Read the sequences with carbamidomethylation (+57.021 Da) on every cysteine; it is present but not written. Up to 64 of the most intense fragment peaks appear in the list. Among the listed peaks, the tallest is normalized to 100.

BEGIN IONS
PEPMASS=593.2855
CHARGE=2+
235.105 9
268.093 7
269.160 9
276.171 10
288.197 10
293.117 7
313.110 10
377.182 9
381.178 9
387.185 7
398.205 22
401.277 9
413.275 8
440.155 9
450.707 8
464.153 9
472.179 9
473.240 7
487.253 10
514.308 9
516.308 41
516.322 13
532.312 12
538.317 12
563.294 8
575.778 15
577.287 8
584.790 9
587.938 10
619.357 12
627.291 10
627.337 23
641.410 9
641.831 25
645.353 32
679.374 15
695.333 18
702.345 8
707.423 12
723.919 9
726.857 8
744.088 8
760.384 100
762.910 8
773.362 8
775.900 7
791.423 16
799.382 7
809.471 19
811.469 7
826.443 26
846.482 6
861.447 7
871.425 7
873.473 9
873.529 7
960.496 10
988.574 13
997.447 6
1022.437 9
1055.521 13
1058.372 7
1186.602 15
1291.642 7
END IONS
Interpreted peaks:
y4: 516.31
y5: 645.35
y6: 760.38
y7: 873.47
y8: 960.50
b3: 313.11
y5-18: 627.34
Rank 1: [Gln->pyro-Glu]-QNSLDEDLIR - 0.99
Mods: cyclisation to pyroglutamate on the N-terminus
Calculated mass: 1184.5673 Da
Share of listed intensity explained: 28%
Bonds covered: 5 of 9
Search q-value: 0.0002
Protein: Ubiquitin-like modifier-activating enzyme 1 (Uba1, Q02053)
Location: 375-384
Protein's organism: Mus musculus

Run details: Sampled organism(s): Mus musculus. The study asks how loss of the transmembrane protein TMEM232 causes immotile, malformed sperm and male infertility in mice. Sperm from caudal epididymides of three Tmem232 knockout and three wild-type adult mice were compared by TMT-labelled quantitative proteomics. Recorded for this sample: material: sperm from caudal epididymis; time: 8 weeks old; multiplexed genotypes: Tmem232 knockout and wild type. Protein digestion was performed with trypsin. Instrument: timsTOF Pro. Multiply charged fragments may be listed at their singly charged m/z, since the data were charge-deconvoluted.